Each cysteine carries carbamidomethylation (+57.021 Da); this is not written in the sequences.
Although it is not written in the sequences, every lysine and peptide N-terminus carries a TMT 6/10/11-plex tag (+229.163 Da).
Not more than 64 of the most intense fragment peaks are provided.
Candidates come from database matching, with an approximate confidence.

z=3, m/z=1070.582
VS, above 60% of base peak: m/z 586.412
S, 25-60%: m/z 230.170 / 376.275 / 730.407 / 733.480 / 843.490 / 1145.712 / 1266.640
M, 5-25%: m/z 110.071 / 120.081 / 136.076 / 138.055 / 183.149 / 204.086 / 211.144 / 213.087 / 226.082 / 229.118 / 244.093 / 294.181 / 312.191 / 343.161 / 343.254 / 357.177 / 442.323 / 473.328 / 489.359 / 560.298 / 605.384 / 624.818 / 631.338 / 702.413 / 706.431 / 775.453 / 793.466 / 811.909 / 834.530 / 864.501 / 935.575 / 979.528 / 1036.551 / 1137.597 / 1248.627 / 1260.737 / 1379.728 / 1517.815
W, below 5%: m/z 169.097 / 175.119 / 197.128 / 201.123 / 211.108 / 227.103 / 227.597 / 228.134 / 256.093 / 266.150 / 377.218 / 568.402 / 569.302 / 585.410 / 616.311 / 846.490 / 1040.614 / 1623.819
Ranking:
1. IVYTSADGTEINEVEVDPITTFPLK: secure, 99%
Modifications: only the fixed ones
Formula: C140[13C]8H235N29[15N]2O47
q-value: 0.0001
Protein match: Collagen alpha-1(XIV) chain (Col14a1, Q80X19)
Position in protein: 568-592
Organism: Mus musculus
Measured neutral mass: 3208.724 Da
Residues the ladder does not order: N12-V16, P18-I19
Assignments: 120.081 = immonium F; 136.076 = immonium Y; 183.149 = PI-CO internal; 201.123 = EV-CO internal; 211.108 = EV-H2O internal; 211.144 = PI internal; 213.087 = DP internal; 226.082 = NE-H2O internal; 228.134 = IN internal; 229.118 = EV internal; 230.170 = cleaved tag; 244.093 = NE internal; 294.181 = PIT-H2O internal; 312.191 = PIT internal; 343.161 = NEV internal; 343.254 = b1; 357.177 = EIN internal; 376.275 = y1; 442.323 = b2; 489.359 = y2; 568.402 = y3-H2O; 586.412 = y3; 605.384 = b3; 706.431 = b4; 733.480 = y4; 775.453 = b5-H2O; 793.466 = b5; 834.530 = y5; 846.490 = b6-H2O; 864.501 = b6; 935.575 = y6; 979.528 = b7; 1036.551 = b8; 1137.597 = b9; 1145.712 = y8; 1248.627 = b10-H2O; 1260.737 = y9; 1266.640 = b10; 1379.728 = b11

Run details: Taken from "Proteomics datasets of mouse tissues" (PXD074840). Taxonomy: Mus musculus. The sample: strain: C57BL/6N; sex: male and female mixed in TMT set. The peptides come from proteins digested with trypsin. Spectra were recorded on Orbitrap Exploris 240 using HCD fragmentation.